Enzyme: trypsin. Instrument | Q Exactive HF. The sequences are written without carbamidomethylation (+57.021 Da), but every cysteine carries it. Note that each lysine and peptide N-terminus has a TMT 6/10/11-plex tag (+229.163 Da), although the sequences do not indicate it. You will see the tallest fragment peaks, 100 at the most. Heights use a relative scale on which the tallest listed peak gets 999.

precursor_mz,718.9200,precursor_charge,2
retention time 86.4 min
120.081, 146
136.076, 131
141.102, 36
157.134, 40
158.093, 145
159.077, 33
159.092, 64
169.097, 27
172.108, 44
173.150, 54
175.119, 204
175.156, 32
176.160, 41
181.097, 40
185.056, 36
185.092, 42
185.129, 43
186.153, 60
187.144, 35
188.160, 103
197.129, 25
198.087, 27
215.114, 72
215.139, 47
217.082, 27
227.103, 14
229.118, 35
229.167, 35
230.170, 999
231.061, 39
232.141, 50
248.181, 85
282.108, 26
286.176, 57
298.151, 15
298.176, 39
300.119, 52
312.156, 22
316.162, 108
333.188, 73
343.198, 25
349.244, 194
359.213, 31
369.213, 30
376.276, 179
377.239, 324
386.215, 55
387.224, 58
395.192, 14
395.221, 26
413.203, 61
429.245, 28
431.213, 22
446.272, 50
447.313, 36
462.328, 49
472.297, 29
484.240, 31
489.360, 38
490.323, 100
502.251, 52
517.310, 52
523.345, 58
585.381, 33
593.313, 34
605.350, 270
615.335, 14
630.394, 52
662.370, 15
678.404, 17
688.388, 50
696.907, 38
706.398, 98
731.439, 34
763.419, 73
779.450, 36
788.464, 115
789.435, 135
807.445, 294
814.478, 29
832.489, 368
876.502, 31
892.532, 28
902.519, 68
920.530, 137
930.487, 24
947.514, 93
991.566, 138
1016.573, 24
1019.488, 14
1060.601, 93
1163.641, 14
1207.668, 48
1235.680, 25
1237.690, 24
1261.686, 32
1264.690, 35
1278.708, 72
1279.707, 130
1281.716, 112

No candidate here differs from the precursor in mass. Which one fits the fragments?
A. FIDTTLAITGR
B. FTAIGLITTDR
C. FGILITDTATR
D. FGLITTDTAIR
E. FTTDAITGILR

Option A: FIDTTLAITGR. Per candidate, the matched b and y ions number 17 for A, 3 for B, 3 for C, 3 for D and 3 for E.

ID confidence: 99%
What each peak is: Imm-F 120.081, LA-CO internal 157.134, y1-NH3 158.093, TG internal 159.077, y1 175.119, LA internal 185.129, TL-CO internal 187.144, TL-H2O internal 197.129, y2-NH3 215.114, TL internal 215.139, DT internal 217.082, ID internal 229.118, intact tag 230.170, y2 232.141, TLA internal 286.176, y3-NH3 316.162, y3 333.188, AITG internal 343.198, a1 349.244, b1 377.239, TTLA internal 387.224, y4-NH3 429.245, IDTT internal 431.213, y4 446.272, a2 462.328, b2 490.323, y5 517.310, b3 605.350, y6 630.394, a4 678.404, b4-H2O 688.388, b4 706.398, y7 731.439, a5 779.450, b5-H2O 789.435, b5 807.445, y8-H2O 814.478, y8 832.489, a6 892.532, b6-H2O 902.519, b6 920.530, y9-NH3 930.487, y9 947.514, b7 991.566, y10 1060.601